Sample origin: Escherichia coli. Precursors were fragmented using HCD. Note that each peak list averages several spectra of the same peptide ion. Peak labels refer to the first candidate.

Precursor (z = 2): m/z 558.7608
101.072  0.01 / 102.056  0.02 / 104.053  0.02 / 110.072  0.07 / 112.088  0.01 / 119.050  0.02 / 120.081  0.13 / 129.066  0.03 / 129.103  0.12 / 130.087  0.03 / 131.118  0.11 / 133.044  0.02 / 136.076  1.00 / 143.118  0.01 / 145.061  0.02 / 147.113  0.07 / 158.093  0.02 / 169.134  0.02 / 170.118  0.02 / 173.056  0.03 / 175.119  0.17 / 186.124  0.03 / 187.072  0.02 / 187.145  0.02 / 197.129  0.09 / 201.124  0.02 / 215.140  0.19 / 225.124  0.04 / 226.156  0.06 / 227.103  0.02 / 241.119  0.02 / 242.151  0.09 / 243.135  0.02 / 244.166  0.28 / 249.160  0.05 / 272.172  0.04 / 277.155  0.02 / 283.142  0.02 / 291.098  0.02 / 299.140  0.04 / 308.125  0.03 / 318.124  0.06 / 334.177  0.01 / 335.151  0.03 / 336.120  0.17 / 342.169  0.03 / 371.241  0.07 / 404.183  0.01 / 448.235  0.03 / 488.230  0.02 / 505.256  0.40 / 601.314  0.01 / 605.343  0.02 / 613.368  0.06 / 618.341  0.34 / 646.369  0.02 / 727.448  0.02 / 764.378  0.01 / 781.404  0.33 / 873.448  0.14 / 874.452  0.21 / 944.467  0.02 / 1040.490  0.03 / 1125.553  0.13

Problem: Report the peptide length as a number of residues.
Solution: It has 9 residues.

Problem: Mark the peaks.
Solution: 175.119 y1, 335.151 y2, 448.235 y3, 505.256 y4, 618.341 y5, 781.404 y6, 944.467 y7, 173.056 b2, 336.120 b3, 158.093 y1-NH3, 318.124 y2-NH3, 488.230 y4-NH3, 601.314 y5-NH3, 145.061 a2, 308.125 a3, 249.160 int(YL-CO), 277.155 int(YL), 334.177 int(YLG), 112.088 Imm-R-NH3, 133.044 Imm-C(cam), 136.076 Imm-Y

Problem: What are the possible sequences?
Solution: DGYYLGLC[+57.0215]R [confident, 99%]